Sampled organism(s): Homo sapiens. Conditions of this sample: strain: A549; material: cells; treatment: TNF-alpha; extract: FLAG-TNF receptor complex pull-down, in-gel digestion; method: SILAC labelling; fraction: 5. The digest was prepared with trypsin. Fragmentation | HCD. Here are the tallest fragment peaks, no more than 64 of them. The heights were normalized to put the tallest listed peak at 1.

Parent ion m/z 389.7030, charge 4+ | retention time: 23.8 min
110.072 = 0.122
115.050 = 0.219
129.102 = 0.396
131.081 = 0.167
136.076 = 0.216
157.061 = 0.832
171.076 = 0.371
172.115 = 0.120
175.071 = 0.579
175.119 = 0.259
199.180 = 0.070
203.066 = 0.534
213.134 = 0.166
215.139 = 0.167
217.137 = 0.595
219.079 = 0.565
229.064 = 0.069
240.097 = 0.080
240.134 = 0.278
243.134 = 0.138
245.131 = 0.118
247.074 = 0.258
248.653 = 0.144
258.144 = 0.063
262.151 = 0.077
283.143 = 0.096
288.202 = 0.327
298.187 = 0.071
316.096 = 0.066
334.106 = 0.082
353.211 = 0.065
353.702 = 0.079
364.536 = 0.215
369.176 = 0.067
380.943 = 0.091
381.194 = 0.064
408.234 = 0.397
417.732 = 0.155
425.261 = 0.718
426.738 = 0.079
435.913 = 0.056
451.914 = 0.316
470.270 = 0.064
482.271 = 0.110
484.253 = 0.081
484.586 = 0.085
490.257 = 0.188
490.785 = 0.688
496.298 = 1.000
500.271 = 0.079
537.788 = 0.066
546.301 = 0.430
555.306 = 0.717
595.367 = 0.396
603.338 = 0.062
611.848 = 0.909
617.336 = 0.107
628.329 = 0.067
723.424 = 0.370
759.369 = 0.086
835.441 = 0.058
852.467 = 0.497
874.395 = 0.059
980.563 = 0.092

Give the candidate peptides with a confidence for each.
#1 SDMLEKEQVAHIR (99%)

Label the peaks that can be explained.
- 496.298: y_4
- 611.848: y_10^2+
- 425.261: y_3
- 555.306: y_9^2+
- 490.785: y_8^2+
- 217.137: ML-28 internal
- 175.071: a_2
- 219.079: DM-28 internal
- 203.066: b_2
- 852.467: y_7
- 546.301: y_9-18^2+
- 408.234: y_10^3+
- 595.367: y_5
- 723.424: y_6
- 288.202: y_2
- 451.914: y_11^3+
- 240.134: EK-18 internal
- 175.119: y_1
- 247.074: DM internal
- 490.257: y_12^3+
- 215.139: LE-28 internal
- 213.134: y_3^2+
- 417.732: y_7-18^2+
- 248.653: y_4^2+
- 243.134: LE internal
- 110.072: Imm-H
- 245.131: ML internal
- 482.271: y_8-17^2+
- 980.563: y_8
- 334.106: b_3
- 500.271: LEKE internal
- 426.738: y_7^2+
- 353.702: y_6-17^2+
- 298.187: y_5^2+
- 316.096: b_3-18
- 258.144: EK internal
- 603.338: y_10-17^2+
- 835.441: y_7-17